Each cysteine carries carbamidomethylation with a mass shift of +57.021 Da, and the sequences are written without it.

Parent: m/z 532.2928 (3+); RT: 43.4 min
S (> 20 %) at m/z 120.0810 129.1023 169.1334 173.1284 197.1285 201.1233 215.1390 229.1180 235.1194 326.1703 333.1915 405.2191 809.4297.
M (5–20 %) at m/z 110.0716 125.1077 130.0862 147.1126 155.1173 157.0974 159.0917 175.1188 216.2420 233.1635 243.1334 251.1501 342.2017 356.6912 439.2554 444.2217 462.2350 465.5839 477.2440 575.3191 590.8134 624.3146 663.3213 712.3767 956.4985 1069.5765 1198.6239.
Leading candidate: LSPVELFPHLEWK (confidence 99%)
Modifications: none; Monoisotopic mass: 1593.8555 Da; Precursor mass error: +0.7 ppm; Matched intensity: 93%; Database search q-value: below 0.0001; Protein match: Enoyl-[acyl-carrier-protein] reductase, mitochondrial (EmuJ_000727100, A0A068Y8Y4); Organism: Echinococcus multilocularis; Measured neutral mass: 1593.857 Da; Order not fixed by the main ion series: L1-S2, P3-V4
Labelled peaks: y1 (147.1126), y2 (333.1915), y3 (462.2350), y4 (575.3191), y5 (712.3767), y5++ (356.6912), y6 (809.4297), y6++ (405.2191), y7 (956.4985), y8 (1069.5765), y9 (1198.6239), y11+++ (465.5839), b2 (201.1233), y1-H2O (129.1023), y1-NH3 (130.0862), y3-H2O (444.2217), y9-H2O++ (590.8134), a2 (173.1284), int(PV-CO) (169.1334), int(PV) (197.1285), int(EL-CO) (215.1390), int(VE) (229.1180), int(PH) (235.1194), int(EL) (243.1334), int(HL) (251.1501), int(PVE) (326.1703), int(VEL) (342.2017), int(PVEL) (439.2554), int(PHLE) (477.2440), int(PHLEW) (663.3213), imm. H (110.0716), imm. F (120.0810), imm. W (159.0917)

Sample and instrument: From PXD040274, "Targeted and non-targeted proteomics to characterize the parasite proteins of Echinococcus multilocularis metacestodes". The sample was prepared from Echinococcus multilocularis. Conditions of this sample: material: metacestode vesicle tissue; method: nanoLC C18, Q Exactive, data-dependent label-free. The protease used was trypsin. The method of fragmentation was HCD.